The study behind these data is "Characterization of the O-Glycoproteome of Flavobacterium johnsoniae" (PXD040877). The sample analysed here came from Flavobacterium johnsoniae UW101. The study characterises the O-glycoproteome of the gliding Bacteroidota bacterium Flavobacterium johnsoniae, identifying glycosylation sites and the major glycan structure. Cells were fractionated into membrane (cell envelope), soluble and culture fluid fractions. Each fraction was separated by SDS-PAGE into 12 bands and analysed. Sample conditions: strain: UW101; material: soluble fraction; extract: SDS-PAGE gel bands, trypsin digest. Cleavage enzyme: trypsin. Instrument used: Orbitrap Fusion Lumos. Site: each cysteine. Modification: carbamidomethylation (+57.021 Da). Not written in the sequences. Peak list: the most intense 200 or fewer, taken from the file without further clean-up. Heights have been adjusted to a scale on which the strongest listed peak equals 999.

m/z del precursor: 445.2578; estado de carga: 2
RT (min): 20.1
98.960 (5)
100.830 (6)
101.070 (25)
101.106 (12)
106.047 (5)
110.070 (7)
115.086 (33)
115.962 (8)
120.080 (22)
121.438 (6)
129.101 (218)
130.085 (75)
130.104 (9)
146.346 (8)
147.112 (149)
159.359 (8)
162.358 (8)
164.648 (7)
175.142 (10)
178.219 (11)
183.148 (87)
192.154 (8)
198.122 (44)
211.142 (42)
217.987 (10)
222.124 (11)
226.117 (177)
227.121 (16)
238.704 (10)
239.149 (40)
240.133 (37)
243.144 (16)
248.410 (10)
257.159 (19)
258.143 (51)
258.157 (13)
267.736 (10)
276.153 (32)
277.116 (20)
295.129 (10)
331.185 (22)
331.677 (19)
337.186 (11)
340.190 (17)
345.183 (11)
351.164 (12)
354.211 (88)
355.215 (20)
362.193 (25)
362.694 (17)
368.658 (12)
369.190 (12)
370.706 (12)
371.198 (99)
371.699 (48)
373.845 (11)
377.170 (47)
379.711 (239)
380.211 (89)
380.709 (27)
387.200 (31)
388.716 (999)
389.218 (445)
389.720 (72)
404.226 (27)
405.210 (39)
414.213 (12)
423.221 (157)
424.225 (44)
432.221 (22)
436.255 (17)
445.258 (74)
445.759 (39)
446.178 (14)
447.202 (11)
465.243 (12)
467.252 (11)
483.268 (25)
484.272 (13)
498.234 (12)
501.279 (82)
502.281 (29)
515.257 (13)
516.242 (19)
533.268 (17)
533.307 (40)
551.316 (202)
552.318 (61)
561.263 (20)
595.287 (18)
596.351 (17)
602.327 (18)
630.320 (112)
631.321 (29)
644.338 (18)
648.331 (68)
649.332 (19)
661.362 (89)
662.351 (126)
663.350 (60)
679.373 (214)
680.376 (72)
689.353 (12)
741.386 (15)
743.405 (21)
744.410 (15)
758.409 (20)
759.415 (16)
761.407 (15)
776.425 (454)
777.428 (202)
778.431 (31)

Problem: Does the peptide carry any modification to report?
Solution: No, there is none to report.

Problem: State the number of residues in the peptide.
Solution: Length: 7 residues.

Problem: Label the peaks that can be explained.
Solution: 101.070 immonium Q; 101.106 immonium K; 120.080 immonium F; 129.101 y1-H2O; 130.085 y1-NH3; 130.104 y1-H2O 13C; 147.112 y1; 183.148 a2; 198.122 internal PQ-CO; 211.142 b2; 226.117 internal PQ; 227.121 internal PQ 13C; 257.159 internal QK; 258.143 y2-H2O; 276.153 y2; 277.116 internal FE; 331.185 y5-H2O++; 331.677 y5-NH3++; 340.190 y5++; 354.211 internal PQK; 355.215 internal PQK 13C; 379.711 y6-H2O++; 380.211 y6-H2O++ 13C; 380.709 y6-H2O++ 13C2; 388.716 y6++; 389.218 y6++ 13C; 389.720 y6++ 13C2; 404.226 internal QKF; 405.210 y3-H2O; 423.221 y3; 424.225 y3 13C; 436.255 parent-H2O++; 445.258 parent++; 445.759 parent++ 13C; 501.279 internal PQKF; 502.281 internal PQKF 13C; 533.268 internal QKFE; 533.307 y4-H2O; 551.316 y4; 552.318 y4 13C; 596.351 b5-H2O; 630.320 internal PQKFE; 631.321 internal PQKFE 13C; 661.362 y5-H2O; 662.351 y5-NH3; 663.350 y5-NH3 13C; 679.373 y5; 680.376 y5 13C; 743.405 b6; 744.410 b6 13C; 758.409 y6-H2O; 759.415 y6-H2O 13C; 776.425 y6; 777.428 y6 13C; 778.431 y6 13C2

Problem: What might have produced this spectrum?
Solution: LPQKFEK [almost certain, 99%]

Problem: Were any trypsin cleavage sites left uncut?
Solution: n = 1; after K4.

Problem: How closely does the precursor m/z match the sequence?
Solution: Taking 445.2607 as the calculated m/z, the error equals -6.6 ppm.

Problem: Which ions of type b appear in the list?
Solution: b2 and b6.